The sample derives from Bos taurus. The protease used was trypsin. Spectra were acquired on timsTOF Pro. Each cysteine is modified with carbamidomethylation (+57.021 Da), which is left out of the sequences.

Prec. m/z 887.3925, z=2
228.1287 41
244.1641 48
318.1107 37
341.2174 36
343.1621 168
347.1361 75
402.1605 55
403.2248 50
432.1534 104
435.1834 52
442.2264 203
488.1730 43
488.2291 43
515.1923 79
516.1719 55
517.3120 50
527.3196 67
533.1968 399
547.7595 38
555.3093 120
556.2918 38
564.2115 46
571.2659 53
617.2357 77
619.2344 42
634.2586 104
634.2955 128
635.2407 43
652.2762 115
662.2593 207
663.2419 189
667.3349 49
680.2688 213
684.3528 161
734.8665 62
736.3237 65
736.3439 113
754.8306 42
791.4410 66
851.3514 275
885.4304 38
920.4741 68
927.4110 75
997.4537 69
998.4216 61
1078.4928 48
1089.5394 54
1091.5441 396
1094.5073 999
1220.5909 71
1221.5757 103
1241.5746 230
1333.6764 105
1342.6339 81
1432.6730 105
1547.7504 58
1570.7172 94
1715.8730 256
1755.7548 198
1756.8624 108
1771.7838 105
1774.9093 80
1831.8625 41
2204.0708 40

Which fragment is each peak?
ion	m/z
y2	244.1641
y4	488.2291
y6	736.3439
y8	997.4537
y9	1094.5073
y9^2	547.7595
y10	1241.5746
y11	1342.6339
b3	318.1107
b4	432.1534
b5	533.1968
b6	680.2688
b5-H2O	515.1923
b5-NH3	516.1719
b6-H2O	662.2593
b6-NH3	663.2419
a6	652.2762
internal MNT	347.1361
internal PNFTFE	736.3237

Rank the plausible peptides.
1. ADMNTFPNFTFEDPK | 99%

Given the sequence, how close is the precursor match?
The computed m/z is 887.3931; the error is therefore -0.6 ppm.

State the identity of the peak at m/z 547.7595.
Identity of m/z 547.7595: y9^2 - the last 9 residues (PNFTFEDPK), charge 2+.